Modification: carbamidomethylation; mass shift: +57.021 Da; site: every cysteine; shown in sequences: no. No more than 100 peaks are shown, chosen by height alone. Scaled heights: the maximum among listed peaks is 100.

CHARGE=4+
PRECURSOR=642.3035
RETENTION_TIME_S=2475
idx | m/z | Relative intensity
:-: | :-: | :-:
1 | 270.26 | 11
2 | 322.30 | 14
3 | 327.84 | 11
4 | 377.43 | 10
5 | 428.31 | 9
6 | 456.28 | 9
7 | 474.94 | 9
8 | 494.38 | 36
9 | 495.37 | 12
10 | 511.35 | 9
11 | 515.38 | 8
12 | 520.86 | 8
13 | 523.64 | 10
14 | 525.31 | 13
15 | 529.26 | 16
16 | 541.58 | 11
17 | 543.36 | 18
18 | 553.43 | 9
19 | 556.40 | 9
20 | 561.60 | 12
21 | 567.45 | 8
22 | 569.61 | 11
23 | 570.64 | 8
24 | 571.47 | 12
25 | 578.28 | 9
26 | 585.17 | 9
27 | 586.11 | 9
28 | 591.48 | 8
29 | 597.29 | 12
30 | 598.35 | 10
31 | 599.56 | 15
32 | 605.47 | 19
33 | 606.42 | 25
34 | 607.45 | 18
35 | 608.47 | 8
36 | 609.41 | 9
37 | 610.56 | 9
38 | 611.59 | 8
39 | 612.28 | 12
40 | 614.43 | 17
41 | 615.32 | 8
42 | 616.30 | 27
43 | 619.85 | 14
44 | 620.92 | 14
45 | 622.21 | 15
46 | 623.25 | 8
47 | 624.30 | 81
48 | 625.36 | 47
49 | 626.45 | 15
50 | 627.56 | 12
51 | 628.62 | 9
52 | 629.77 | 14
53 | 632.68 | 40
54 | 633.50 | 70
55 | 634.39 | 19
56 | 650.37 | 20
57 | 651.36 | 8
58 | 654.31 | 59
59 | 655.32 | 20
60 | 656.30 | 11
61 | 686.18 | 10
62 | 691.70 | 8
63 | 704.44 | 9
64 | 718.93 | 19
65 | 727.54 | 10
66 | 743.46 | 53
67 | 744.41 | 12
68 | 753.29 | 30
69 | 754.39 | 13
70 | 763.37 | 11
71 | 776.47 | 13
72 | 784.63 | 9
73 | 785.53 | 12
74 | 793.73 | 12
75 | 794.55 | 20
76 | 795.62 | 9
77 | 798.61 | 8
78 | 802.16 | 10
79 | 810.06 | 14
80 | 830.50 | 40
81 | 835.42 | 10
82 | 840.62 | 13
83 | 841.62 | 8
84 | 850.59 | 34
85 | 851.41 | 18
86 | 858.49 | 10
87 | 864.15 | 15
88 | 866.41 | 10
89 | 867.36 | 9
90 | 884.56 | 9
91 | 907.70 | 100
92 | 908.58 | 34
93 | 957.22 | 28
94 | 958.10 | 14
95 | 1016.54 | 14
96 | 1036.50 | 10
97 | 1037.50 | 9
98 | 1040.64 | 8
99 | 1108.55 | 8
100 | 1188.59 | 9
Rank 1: KQGGAVYMLNGNHESLNVCGDFR
How sure: near certain
Modifications: only the fixed ones; Formula: C108H168N34O35S2; Calculated monoisotopic mass: 2565.1853 Da; Intensity explained: 24%; Species: Chlamydomonas reinhardtii; Measured neutral mass: 2565.185 Da; Order taken from the database: K1-Y7, N10-L16, G20-D21, F22-R23
Fragment annotation: 322.30 [y2], 494.38 [y4], 654.31 [y5], 753.29 [y6], 810.06 [y14^2], 866.41 [y15^2], 704.44 [b7], 835.42 [b8], 474.94 [b9^2], 850.59 [b16^2], 567.45 [b16^3], 907.70 [b17^2], 957.22 [b18^2], 495.37 [y4 isotope], 655.32 [y5 isotope], 754.39 [y6 isotope]

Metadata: The origin of the sample is Chlamydomonas reinhardtii. The sample: run type: fraction series; material: whole cells; fraction: 50. Proteins were proteolysed with trypsin. MS2 fragmentation method: CID. Fragment tolerance: 0.5 m/z.